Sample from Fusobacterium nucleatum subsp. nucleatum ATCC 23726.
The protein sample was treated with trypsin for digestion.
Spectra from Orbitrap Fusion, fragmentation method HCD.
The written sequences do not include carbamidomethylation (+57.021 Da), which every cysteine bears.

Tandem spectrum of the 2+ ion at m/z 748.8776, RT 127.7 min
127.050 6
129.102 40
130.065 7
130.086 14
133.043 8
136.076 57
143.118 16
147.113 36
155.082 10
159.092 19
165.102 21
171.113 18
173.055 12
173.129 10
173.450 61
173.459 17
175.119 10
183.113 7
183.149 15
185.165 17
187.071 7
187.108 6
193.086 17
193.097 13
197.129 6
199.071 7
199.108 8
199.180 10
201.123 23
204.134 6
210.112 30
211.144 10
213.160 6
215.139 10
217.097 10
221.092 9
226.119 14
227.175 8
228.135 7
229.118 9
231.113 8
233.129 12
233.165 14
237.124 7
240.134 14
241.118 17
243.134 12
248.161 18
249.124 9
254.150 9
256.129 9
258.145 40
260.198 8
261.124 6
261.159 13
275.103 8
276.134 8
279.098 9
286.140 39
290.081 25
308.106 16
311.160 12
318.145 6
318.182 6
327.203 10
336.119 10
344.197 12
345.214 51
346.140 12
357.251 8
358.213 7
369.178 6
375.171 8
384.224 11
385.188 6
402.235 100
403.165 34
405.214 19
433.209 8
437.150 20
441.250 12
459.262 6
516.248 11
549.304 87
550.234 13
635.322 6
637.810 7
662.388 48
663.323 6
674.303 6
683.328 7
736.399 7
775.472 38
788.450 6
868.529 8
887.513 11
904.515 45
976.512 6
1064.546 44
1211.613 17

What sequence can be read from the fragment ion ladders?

Taking the precursor at m/z 748.8776 with its charge of 2+, we get a neutral mass of 1495.741 Da.

y-ion series, C-terminus onward, starting at 19.018 (water plus a proton):
y1 147.113: +128.095 = K
y2 248.161: +101.048 = T
y3 345.214: +97.053 = P
y4 402.235: +57.021 = G
y5 549.304: +147.069 = F
y6 662.388: +113.084 = L/I
y7 775.472: +113.084 = L/I
y8 904.515: +129.043 = E
y9 1064.546: +160.031 = C(+57.02)
y10 1211.613: +147.067 = F
Between the last y ion and the whole peptide (MH+): 285.13 = a gap that could be E + R, or V + W

b ladder from the N-terminus, baseline proton = 1.007:
b2 173.055: +172.048 = a gap that could be D + G
b3 286.140: +113.085 = L/I
b4 433.209: +147.069 = F

From these steps alone: <172.048>LFCELLFGPTK. Any L could be I.

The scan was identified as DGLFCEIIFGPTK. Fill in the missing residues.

Gap 172.048 -> DG (172.048)
Its calculated mass is 1495.738 Da, and the precursor gives 1495.741.

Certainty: very high
Peak identities: y4+ 402.24, y5+ 549.30, y3+ 345.21, y6+ 662.39, y8+ 904.52, y9+ 1064.55, y1-H2O+ 129.10, a3+ 258.15, b3+ 286.14, y7+ 775.47, y1+ 147.11, internal CEI 403.17, internal FCE 437.15, a4+ 405.21, y2+ 248.16, y10+ 1211.61, y1-NH3+ 130.09, internal LFCE 550.23, b2+ 173.06, y4-H2O+ 384.22, internal CEII 516.25, y3-H2O+ 327.20, internal GPT 256.13, b4+ 433.21, imm C(cam) 133.04, internal GLF 318.18